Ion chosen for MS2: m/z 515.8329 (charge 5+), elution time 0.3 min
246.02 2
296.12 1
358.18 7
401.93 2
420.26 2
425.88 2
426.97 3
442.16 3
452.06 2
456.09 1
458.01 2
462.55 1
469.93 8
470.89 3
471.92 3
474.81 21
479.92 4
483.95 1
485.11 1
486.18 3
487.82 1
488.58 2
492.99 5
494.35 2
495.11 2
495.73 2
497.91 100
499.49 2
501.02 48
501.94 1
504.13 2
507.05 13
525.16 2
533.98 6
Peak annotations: -
Candidate sequences:
#1 [TMT6plex]-TGSC[Carbamidomethyl]C[Carbamidomethyl]GPTFSSLSC[Carbamidomethyl]GGGC[Carbamidomethyl]LQPR (possible)
Precursor neutral mass: 2574.128 Da

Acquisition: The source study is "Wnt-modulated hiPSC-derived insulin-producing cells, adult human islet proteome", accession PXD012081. Species sampled: Homo sapiens. Sample conditions: run type: fraction series; material: hiPSC-derived pancreatic endocrine cells and adult pancreatic islets (mixed in TMT pool); extract: basic pH reversed-phase peptide fraction. The protease used was trypsin. The fragmentation method was CID, and the measurements were made on Orbitrap Fusion. The fragment scans are low resolution (about ±0.5 m/z).